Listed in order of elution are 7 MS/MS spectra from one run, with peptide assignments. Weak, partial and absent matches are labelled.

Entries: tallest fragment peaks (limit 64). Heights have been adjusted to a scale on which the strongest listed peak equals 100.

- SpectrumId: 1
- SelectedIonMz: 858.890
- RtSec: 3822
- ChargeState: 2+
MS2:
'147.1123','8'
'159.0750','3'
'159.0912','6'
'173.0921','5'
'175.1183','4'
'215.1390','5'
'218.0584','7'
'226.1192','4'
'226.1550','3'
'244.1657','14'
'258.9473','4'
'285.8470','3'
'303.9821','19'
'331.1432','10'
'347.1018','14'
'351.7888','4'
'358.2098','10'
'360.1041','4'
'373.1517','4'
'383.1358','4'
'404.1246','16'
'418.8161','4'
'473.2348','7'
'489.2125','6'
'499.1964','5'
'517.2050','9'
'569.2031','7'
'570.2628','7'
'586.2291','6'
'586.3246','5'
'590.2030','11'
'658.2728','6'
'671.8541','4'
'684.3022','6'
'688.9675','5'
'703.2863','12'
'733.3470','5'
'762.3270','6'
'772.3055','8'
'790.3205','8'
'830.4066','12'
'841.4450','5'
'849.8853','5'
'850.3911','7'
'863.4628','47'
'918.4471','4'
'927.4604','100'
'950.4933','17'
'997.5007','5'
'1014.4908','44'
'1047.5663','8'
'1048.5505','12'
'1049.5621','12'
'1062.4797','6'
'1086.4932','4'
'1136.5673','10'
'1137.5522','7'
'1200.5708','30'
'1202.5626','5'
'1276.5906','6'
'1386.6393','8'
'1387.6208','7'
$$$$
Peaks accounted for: 147.1123 (y1); 159.0912 (imm W); 218.0584 (internal-GC[+57.0215]); 226.1550 (y2-H2O); 244.1657 (y2); 331.1432 (b3); 347.1018 (internal-C[+57.0215]GE); 358.2098 (y3); 373.1517 (internal-GEW); 404.1246 (internal-GC[+57.0215]GE); 473.2348 (y4); 489.2125 (a5); 499.1964 (b5-H2O); 517.2050 (b5); 570.2628 (internal-PPM[+15.9949]ID); 586.3246 (y5); 684.3022 (internal-PPM[+15.9949]IDN); 703.2863 (b6); 733.3470 (y6); 762.3270 (a7); 772.3055 (b7-H2O); 790.3205 (b7); 830.4066 (y7); 849.8853 (p-H2O 2+); 850.3911 (p-H2O 2+ isotope); 863.4628 (y8-CH4SO); 927.4604 (y8); 950.4933 (y9-CH4SO); 1014.4908 (y9); 1136.5673 (y10-CH4SO); 1200.5708 (y10); 1386.6393 (y12)
Sequence: IGC[+57.0215]GEWSPPM[+15.9949]IDNPK - 0.99
Mods: carbamidomethylation on C3 and oxidation on M10 | Monoisotopic mass: 1715.7647 Da | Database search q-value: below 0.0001

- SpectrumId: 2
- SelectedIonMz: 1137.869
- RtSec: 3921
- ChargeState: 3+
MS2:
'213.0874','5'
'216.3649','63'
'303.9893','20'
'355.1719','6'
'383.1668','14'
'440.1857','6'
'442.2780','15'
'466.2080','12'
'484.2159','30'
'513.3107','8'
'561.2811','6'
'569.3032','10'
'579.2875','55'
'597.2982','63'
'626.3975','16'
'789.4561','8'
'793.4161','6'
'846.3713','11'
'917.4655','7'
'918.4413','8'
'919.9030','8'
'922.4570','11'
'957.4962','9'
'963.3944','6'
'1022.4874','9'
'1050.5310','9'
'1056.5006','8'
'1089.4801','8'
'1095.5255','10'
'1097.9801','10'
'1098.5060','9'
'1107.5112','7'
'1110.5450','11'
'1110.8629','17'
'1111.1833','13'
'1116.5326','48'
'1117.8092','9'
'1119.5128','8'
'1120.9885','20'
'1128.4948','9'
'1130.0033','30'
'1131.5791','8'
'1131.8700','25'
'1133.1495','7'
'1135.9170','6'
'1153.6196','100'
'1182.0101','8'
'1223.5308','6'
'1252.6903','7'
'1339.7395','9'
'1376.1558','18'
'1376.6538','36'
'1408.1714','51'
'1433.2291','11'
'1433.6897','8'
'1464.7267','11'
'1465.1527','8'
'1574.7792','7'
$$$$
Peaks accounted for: 355.1719 (a4); 383.1668 (b4); 442.2780 (y4); 466.2080 (b5-H2O); 484.2159 (b5); 513.3107 (y5); 569.3032 (a6); 579.2875 (b6-H2O); 597.2982 (b6); 626.3975 (y6); 793.4161 (b8); 846.3713 (b16 2+); 919.9030 (b17 2+); 922.4570 (b9); 957.4962 (y9); 1050.5310 (b10); 1095.5255 (y20 2+); 1116.5326 (p-CH4SO 3+); 1120.9885 (b21-H2O 2+); 1130.0033 (b21 2+); 1131.8700 (p-H2O 3+); 1153.6196 (y11); 1252.6903 (y12); 1339.7395 (y13); 1376.1558 (y26-CH4SO 2+); 1376.6538 (y26-CH4SO 2+ isotope); 1408.1714 (y26 2+)
Sequence: SGTHTLPVEQGDM[+15.9949]QGHFSM[+15.9949]SVPVESDIAPVAR - 0.99
Mods: oxidation on M13 and oxidation on M19 | Monoisotopic mass: 3410.5871 Da | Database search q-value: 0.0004 | Source protein: Alpha-2-macroglobulin (A2M, Q7SIH1)

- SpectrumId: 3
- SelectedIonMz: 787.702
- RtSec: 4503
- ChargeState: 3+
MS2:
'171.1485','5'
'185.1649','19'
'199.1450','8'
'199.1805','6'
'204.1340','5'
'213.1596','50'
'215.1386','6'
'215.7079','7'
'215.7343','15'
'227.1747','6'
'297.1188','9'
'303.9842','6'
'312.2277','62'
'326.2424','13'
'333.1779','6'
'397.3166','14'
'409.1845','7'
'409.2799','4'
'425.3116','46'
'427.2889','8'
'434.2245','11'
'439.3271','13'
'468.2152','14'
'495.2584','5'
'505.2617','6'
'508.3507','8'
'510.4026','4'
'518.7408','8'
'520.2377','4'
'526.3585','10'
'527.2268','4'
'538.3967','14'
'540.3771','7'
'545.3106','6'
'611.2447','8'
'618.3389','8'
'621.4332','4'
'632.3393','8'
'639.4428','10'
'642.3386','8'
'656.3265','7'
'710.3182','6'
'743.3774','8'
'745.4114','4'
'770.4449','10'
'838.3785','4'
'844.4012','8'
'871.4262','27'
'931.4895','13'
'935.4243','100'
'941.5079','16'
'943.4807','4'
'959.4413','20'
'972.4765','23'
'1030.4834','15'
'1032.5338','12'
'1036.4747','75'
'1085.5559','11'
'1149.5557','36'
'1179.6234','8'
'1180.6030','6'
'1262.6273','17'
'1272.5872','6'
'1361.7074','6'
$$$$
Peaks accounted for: 204.1340 (y2); 495.2584 (y5); 656.3265 (b6-H2O); 743.3774 (y7); 959.4413 (y9); 1030.4834 (y10); 1272.5872 (y12)
Sequence: TTQETIDQTANQASETFSGFGK - 0.90
Mods: none | Monoisotopic mass: 2360.0768 Da | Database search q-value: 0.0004 | Source protein: Adiposis regulatory factor (ADIRF, Q2NKR5)

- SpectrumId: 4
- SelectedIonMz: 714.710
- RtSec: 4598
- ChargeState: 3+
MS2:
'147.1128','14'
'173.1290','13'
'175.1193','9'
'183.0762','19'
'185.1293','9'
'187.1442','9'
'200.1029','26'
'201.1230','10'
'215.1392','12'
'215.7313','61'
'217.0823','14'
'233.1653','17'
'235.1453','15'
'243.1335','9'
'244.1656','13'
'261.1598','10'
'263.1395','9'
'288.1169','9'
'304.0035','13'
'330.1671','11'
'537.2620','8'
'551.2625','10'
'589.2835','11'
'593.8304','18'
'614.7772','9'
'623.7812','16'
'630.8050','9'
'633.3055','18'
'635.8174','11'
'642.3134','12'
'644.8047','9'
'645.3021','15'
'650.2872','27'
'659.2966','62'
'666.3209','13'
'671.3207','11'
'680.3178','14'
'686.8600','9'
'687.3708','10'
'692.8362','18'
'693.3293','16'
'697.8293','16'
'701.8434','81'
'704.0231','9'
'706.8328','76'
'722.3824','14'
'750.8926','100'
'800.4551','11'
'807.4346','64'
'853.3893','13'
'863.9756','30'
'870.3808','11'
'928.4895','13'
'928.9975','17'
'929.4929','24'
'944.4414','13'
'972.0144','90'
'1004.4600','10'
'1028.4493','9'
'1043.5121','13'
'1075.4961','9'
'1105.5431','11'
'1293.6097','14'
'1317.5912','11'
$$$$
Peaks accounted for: 175.1193 (y1); 183.0762 (b2-NH3); 200.1029 (b2); 330.1671 (internal-SEL); 593.8304 (y10 2+); 686.8600 (y12 2+); 722.3824 (y13 2+); 750.8926 (y14 2+); 807.4346 (y15 2+); 863.9756 (y16 2+); 928.4895 (y17 2+); 928.9975 (y17 2+ isotope); 929.4929 (y17 2+ 2nd isotope); 972.0144 (y18 2+)
Sequence: AQSELLGAADEATRAEIQIR - 0.90
Mods: none | Monoisotopic mass: 2141.1077 Da | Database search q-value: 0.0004 | Source protein: ATP synthase F(1) complex subunit delta, mitochondrial (ATP5F1D, P05630)

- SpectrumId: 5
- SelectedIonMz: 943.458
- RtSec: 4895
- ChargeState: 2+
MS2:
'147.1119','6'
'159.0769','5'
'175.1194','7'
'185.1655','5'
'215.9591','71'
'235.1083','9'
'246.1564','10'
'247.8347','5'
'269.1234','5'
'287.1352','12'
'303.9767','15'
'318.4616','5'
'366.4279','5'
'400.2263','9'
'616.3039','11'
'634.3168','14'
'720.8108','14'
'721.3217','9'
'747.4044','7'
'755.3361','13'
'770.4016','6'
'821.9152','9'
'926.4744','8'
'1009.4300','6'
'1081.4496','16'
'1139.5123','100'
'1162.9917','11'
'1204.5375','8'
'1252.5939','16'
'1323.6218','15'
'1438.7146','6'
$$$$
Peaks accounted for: 175.1194 (y1); 235.1083 (b2); 246.1564 (y2); 269.1234 (internal-SQA-H2O); 287.1352 (internal-SQA); 616.3039 (b6-H2O); 634.3168 (b6); 747.4044 (b7); 755.3361 (y7); 1139.5123 (y10); 1252.5939 (y11); 1323.6218 (y12); 1438.7146 (b13)
Sequence: AYLSQALPTWGYSSDAR - 0.99
Mods: none | Monoisotopic mass: 1884.9006 Da | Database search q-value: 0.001 | Source protein: F-box only protein 7 (FBXO7, Q2T9S7)

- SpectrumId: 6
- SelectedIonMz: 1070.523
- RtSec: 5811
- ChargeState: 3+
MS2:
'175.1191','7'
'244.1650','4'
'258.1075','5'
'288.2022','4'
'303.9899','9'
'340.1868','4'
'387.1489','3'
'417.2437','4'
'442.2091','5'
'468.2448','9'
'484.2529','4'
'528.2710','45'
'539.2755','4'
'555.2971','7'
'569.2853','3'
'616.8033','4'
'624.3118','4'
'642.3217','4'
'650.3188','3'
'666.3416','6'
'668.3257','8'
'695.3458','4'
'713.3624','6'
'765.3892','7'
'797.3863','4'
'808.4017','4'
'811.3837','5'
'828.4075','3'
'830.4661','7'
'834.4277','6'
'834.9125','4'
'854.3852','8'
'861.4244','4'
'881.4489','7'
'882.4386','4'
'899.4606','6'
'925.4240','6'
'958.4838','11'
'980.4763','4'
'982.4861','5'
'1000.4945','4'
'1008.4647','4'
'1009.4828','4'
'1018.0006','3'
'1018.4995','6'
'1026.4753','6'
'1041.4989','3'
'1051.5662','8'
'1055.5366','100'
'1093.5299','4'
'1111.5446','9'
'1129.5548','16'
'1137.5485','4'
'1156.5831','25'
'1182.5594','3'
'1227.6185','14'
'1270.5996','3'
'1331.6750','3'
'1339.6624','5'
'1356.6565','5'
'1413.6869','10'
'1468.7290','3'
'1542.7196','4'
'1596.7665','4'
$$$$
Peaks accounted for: 175.1191 (y1); 258.1075 (internal-EQ); 340.1868 (internal-EPL); 387.1489 (internal-AEGE); 417.2437 (y3); 442.2091 (b4); 468.2448 (internal-PLEQ); 484.2529 (internal-PSWI); 528.2710 (y9 2+); 555.2971 (b5); 624.3118 (b6-H2O); 642.3217 (b6); 668.3257 (internal-PLEQAE); 695.3458 (b7-H2O); 713.3624 (b7); 861.4244 (y7); 881.4489 (b9-H2O); 899.4606 (b9); 958.4838 (y8); 982.4861 (b10-H2O); 1000.4945 (b10); 1055.5366 (y9); 1111.5446 (b11-H2O); 1129.5548 (b11); 1156.5831 (y10); 1227.6185 (y11); 1356.6565 (y12); 1413.6869 (y13); 1468.7290 (b14); 1542.7196 (y14); 1596.7665 (b15)
Sequence: APSWISASVTEPLEQAEGEATPPSEEVLER - 0.99
Mods: none | Monoisotopic mass: 3208.5412 Da | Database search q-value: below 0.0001 | Source protein: A-kinase anchoring protein 12 (AKAP12, A0A3Q1MSB2)

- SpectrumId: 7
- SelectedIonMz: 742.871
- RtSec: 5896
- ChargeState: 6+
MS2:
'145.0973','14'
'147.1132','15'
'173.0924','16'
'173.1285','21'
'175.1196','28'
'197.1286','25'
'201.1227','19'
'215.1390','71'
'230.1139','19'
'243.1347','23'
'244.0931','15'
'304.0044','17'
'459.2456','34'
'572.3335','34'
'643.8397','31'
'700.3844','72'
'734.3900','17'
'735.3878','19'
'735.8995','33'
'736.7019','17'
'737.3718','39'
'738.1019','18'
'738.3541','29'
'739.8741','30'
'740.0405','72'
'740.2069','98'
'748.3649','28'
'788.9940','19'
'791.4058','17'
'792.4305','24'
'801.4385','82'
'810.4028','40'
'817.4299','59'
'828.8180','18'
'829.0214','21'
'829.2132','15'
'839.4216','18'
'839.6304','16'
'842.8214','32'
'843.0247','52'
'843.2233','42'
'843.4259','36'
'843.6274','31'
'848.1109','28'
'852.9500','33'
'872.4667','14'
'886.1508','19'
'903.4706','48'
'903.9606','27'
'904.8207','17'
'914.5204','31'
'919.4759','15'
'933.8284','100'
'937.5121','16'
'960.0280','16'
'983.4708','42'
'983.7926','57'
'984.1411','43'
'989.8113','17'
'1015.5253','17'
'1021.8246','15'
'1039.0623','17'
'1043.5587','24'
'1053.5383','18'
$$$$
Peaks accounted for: 175.1196 (y1); 215.1390 (a2); 243.1347 (b2); 459.2456 (y3); 572.3335 (y4); 700.3844 (y5); 735.3878 (y12-NH3 2+); 739.8741 (p-H2O 6+); 740.0405 (p-NH3 6+); 740.2069 (p-NH3 6+ isotope); 748.3649 (b7-H2O); 801.4385 (y6); 914.5204 (y7); 1043.5587 (y8)
Sequence: ELASLHDQHLNRPTLDDSSEQEHAIEITTQEITQLFHR - 0.60; else something unlisted - 0.40

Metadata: Taxonomy: Bos taurus. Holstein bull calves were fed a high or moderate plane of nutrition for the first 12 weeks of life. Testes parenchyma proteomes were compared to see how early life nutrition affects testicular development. The sample: material: testes parenchyma. Proteolysis was carried out with trypsin. The spectra come from Q Exactive, and fragmentation was by HCD.